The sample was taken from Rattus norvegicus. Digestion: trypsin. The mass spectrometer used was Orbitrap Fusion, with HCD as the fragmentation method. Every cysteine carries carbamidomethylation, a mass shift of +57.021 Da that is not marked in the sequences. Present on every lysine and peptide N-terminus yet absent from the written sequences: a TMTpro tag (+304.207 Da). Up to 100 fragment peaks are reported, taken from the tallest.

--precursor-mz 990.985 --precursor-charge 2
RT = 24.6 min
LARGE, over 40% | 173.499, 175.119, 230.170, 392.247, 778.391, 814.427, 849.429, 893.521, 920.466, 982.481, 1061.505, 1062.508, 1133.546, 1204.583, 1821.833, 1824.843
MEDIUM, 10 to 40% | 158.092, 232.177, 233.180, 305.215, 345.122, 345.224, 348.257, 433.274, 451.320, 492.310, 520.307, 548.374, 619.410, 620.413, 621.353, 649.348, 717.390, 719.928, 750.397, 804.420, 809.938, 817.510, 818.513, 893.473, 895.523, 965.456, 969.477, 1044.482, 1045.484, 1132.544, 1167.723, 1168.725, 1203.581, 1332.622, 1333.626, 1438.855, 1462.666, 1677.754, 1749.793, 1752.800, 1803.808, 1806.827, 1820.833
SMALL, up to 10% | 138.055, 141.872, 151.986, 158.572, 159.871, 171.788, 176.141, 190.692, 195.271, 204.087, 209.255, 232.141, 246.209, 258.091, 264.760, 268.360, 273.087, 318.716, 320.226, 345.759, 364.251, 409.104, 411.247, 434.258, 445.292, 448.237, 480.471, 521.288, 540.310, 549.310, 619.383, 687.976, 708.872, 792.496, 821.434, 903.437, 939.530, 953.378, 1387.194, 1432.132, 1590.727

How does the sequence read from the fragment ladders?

Charge 2+ and m/z 990.985 put the neutral mass of the precursor at 1979.955 Da.

y series, C-terminal residue first, counted from water plus a proton (19.018):
y1 175.119: +156.101 = R
y2 232.141: +57.022 = G
y3 345.224: +113.083 = L/I
y? 717.390: +372.166 = a gap consistent with W + W
y? 804.420: +87.030 = S
y? 1061.505: +257.085 = perhaps C(+57.02) + P, or E + Q (order unknown)
y? 1132.544: +71.039 = A
y? 1203.581: +71.037 = A
y? 1332.622: +129.041 = E
Between the last y ion and the whole peptide (MH+): 648.34 = an open gap

From the N-terminus, the b series, with one proton (1.007) as its origin:
b1 392.247: +391.240 = S with the terminal +304.21
b2 520.307: +128.060 = Q
b3 649.348: +129.041 = E
b4 778.391: +129.043 = E
b5 849.429: +71.038 = A
b6 920.466: +71.037 = A

Result: SQEEAA{257.085}S{372.166}LGR, incomplete where a mass is shown. Leu and Ile weigh the same, so both are written L.

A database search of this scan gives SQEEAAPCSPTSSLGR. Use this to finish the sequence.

257.085 = PC(+57.02) (calculated 257.083)
372.166 = PTSS (calculated 372.164)
The whole peptide comes to 1979.954 Da, against 1979.955 measured.

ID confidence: 0.99
Fragment assignments: 158.092 -> y1-NH3, 175.119 -> y1, 232.141 -> y2, 305.215 -> tag ion, 345.122 -> int. PCS, 345.224 -> y3, 364.251 -> a1, 392.247 -> b1, 492.310 -> a2, 520.307 -> b2, 621.353 -> a3, 649.348 -> b3, 717.390 -> y7, 750.397 -> a4, 778.391 -> b4, 804.420 -> y8, 821.434 -> a5, 849.429 -> b5, 903.437 -> b6-NH3, 920.466 -> b6, 982.481 -> p-NH3++, 1044.482 -> y10-NH3, 1045.484 -> y10-NH3 iso1, 1061.505 -> y10, 1062.508 -> y10 iso1, 1132.544 -> y11, 1133.546 -> y11 iso1, 1203.581 -> y12, 1204.583 -> y12 iso1, 1332.622 -> y13